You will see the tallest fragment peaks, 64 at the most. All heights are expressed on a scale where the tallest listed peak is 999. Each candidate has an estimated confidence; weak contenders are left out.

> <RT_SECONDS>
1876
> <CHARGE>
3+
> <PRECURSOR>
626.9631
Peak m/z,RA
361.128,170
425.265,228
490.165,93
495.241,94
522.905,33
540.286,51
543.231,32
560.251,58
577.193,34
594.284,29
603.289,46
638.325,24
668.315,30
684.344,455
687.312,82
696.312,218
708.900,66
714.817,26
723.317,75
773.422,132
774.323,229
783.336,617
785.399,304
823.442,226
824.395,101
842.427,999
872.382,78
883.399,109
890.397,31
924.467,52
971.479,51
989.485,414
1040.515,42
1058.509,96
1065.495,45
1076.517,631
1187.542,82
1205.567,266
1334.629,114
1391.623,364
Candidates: {"LSIC(pam)GEESFGTGSDHIR": "high"}
Mods: propionamide on C4
Formula: C78H123N23O29S
Error: +5.2 ppm
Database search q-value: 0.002
Stretches of unproven order: S2-I3, G5-E6, G12-S13, H15-R17
Matched peaks: [(425.27, "y3"), (540.29, "y4"), (684.34, "y6"), (785.40, "y7"), (842.43, "y8"), (989.49, "y9"), (495.24, "y9^2"), (1076.52, "y10"), (1205.57, "y11"), (603.29, "y11^2"), (1391.62, "y13"), (696.31, "y13^2"), (783.34, "y14^2"), (883.40, "y16^2"), (890.40, "b8"), (824.40, "y8-H2O"), (971.48, "y9-H2O"), (1058.51, "y10-H2O"), (1187.54, "y11-H2O"), (594.28, "y11-H2O^2"), (687.31, "y13-H2O^2"), (774.32, "y14-H2O^2"), (872.38, "b8-H2O"), (490.17, "int C(pam)GEE")]

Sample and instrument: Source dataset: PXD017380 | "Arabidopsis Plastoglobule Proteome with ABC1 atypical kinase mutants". Origin (species): Arabidopsis thaliana. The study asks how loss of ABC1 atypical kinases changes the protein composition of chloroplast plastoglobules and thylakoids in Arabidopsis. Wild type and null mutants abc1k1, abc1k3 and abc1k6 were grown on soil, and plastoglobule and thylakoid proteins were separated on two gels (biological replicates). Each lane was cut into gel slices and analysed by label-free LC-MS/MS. The sample: strain: Col-0; time: 2.5 weeks growth; medium: soil, 16 hour photoperiod. The peptides result from digestion with trypsin. Analysis was carried out on Q Exactive.